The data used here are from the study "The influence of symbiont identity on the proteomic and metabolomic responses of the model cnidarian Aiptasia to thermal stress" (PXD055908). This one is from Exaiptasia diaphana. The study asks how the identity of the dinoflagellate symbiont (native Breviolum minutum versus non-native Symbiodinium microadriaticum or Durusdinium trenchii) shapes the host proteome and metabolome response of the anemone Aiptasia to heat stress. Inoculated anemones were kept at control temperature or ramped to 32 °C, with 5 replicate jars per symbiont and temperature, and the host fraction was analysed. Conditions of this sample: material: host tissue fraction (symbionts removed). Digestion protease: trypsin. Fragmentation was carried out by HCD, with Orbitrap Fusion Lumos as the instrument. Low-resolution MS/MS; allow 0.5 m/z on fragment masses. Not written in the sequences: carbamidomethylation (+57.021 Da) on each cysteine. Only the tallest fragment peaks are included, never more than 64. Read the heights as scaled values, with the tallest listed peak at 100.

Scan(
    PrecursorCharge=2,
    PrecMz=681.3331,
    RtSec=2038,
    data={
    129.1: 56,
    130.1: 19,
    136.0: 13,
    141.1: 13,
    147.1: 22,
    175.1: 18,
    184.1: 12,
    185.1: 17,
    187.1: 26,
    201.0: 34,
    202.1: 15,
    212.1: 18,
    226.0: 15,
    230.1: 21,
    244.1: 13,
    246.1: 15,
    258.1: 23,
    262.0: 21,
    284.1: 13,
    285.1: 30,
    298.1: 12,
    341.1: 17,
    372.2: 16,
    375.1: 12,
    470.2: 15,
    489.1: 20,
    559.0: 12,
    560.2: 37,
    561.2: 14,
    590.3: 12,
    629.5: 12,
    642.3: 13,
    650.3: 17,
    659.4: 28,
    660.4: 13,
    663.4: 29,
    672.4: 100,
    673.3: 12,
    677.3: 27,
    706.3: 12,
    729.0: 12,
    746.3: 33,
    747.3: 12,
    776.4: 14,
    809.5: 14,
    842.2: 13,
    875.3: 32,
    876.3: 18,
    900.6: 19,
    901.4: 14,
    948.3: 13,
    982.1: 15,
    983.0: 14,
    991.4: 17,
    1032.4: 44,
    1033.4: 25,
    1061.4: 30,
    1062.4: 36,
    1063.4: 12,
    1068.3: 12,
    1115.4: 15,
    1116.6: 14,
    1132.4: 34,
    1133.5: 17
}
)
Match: QTAGEESVANLDK
Confidence: 99%
PTMs: none; Molecular formula: C55H92N16O24; Mass error: +3.4 ppm; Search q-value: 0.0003; Protein match: Succinate dehydrogenase [ubiquinone] flavoprotein subunit, mitochondrial (A0A913WVK5); Position in protein: 486-498; Precursor neutral mass: 1360.652 Da
Peak labels: 129.1 (y1-18), 147.1 (y1), 212.1 (b2-18), 230.1 (b2), 262.0 (y2), 284.1 (b3-17), 341.1 (b4-17), 375.1 (y3), 470.2 (b5-17), 489.1 (y4), 560.2 (y5), 561.2 (y5 isotope), 642.3 (y6-17), 659.4 (y6), 660.4 (y6 isotope), 672.4 (parent-18^2), 746.3 (y7), 747.3 (y7 isotope), 875.3 (y8), 876.3 (y8 isotope), 1061.4 (y10), 1115.4 (y11-17), 1132.4 (y11), 1133.5 (y11 isotope)